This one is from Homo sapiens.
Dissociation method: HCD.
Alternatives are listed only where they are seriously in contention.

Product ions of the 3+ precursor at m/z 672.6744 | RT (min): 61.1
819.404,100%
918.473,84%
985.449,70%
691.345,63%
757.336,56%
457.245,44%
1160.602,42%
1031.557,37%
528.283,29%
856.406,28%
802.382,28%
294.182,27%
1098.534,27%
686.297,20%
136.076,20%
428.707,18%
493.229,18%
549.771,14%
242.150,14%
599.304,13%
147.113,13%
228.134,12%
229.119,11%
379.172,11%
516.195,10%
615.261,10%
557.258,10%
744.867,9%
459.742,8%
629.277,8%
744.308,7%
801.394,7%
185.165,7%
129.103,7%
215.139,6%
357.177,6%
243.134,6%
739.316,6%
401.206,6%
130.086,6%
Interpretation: LQDAEEAVELVQYAYFK (90%)
Mods: none; Chemical formula: C93H138N20O30; Theoretical neutral mass: 2014.9888 Da; Precursor error: +6.2 ppm; Matched intensity: 84%; Cleavages seen: 14 of 16; Species: Homo sapiens; Precursor neutral mass: 2015.001 Da; Stretches of unproven order: L1-Q2, A4-E5
Assignments: y1-18 129.103; y1-17 130.086; Y immonium 136.076; y1 147.113; int EL-28 215.139; int VQ 228.134; int VE 229.119; b2 242.150; int EL 243.134; y2 294.182; b3 357.177; y3 457.245; y7^2+ 459.742; y4 528.283; b5 557.258; b6 686.297; y5 691.345; b7 757.336; y6-17 802.382; y6 819.404; b8 856.406; y7 918.473; b9 985.449; y8 1031.557; b10 1098.534; y9 1160.602